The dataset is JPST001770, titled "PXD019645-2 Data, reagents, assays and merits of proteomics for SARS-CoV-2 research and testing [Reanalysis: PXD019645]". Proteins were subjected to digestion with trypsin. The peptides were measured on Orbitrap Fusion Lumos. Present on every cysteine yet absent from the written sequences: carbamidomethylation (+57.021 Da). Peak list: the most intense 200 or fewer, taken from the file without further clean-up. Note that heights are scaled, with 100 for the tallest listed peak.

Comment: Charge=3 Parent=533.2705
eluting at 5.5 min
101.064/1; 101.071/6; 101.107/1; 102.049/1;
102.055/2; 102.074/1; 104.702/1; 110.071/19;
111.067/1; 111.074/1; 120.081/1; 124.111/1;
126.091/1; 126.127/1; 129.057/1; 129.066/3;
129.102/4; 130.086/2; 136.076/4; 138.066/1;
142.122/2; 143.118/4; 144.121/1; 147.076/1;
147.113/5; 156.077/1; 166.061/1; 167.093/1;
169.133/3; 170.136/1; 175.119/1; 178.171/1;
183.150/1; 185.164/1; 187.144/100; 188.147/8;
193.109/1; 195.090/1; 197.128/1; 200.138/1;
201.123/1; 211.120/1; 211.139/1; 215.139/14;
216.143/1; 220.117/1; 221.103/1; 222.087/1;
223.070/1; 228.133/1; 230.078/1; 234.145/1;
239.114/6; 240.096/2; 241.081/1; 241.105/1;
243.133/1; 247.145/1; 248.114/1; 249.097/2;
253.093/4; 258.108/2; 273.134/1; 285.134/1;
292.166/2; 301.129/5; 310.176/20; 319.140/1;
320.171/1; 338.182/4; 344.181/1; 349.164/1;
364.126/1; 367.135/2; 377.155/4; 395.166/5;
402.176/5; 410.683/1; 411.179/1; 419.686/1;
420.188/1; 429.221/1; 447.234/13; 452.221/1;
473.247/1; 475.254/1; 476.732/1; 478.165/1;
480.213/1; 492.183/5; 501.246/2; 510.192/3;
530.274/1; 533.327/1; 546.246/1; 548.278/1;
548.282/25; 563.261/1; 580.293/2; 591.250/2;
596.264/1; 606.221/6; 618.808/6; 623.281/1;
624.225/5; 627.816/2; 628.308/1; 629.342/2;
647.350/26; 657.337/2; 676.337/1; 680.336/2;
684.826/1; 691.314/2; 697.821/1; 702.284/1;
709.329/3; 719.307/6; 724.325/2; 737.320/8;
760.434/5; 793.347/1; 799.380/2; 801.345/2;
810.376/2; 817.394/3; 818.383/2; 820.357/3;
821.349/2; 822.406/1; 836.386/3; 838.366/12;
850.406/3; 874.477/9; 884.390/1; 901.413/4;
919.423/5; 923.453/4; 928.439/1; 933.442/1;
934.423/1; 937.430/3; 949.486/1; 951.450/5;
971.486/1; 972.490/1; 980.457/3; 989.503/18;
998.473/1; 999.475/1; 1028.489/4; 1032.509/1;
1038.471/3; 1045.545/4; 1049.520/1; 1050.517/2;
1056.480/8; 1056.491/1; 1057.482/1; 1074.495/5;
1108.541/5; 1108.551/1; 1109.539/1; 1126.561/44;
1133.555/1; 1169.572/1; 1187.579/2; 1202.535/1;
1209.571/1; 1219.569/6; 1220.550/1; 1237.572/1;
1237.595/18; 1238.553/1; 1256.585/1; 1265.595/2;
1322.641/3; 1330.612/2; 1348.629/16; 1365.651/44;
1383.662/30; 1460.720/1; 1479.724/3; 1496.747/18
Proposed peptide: TLEQHDNIVTHYK
Confidence: 99%
Next best: none
Elemental formula: C70H108N20O23
Calculated mass: 1596.7896 Da
Mass error: +0.0 ppm
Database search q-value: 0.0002
Measured neutral mass: 1596.790 Da
Order not shown by the fragments: none
Identified fragments: immonium Q (101.07), immonium K (101.11), immonium E (102.06), immonium H (110.07), immonium H M+1 (111.07), y1-H2O (129.10), y1-NH3 (130.09), immonium Y (136.08), y2-NH3++ (147.08), y1 (147.11), a2 (187.14), a2 M+1 (188.15), b2-H2O (197.13), internal NI-CO (200.14), internal VT (201.12), internal TH-CO (211.12), b2 (215.14), b2 M+1 (216.14), internal TH-H2O (221.10), internal NI (228.13), internal DN (230.08), internal TH (239.11), internal EQ-H2O (240.10), internal LE (243.13), internal HD (253.09), internal EQ (258.11), internal HY-CO (273.13), y2-H2O (292.17), internal HY (301.13), y2 (310.18), internal VTH-H2O (320.17), internal VTH (338.18), b3 (344.18), internal HDN (367.14), internal EQH-H2O (377.16), internal EQH (395.17), internal THY (402.18), b7-H2O++ (410.68), b7-NH3++ (411.18), b7++ (419.69), y3-H2O (429.22), y3 (447.23), internal VTHY (501.25), internal EQHD (510.19), y4-H2O (530.27), y4 (548.28), y10-H2O++ (618.81), y10++ (627.82), y5-H2O (629.34), y5 (647.35), b6 (724.33), y6 (760.43), a7 (810.38), b7-H2O (820.36), b7-NH3 (821.35), b7 (838.37), y7 (874.48), a8 (923.45), b8-H2O (933.44), b8-NH3 (934.42), b8 (951.45), y8-H2O (971.49), y8 (989.50), b9-H2O (1032.51), b9 (1050.52), y9-H2O (1108.55), y9 (1126.56), b10-H2O (1133.56), y10-NH3 (1237.60), y11-H2O (1365.65), y11 (1383.66), y12-NH3 (1479.72), y12 (1496.75)